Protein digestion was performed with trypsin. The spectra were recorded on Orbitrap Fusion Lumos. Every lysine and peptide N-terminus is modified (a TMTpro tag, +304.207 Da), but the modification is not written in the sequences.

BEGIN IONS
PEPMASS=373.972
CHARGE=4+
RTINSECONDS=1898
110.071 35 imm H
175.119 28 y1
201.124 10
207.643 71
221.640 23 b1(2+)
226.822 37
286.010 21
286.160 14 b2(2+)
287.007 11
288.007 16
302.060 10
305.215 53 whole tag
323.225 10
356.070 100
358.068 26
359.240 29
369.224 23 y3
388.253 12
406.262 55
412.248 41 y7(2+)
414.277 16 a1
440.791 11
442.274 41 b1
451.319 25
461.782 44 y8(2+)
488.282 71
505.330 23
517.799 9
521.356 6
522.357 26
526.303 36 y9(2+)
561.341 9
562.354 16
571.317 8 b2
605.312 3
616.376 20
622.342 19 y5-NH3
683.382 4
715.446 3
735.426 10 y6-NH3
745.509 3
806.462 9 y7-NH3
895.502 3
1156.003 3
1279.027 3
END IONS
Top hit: HEVALNRPPR
Est. probability: 99%
Modified residues: only the fixed ones
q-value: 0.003
Measured neutral mass: 1491.859 Da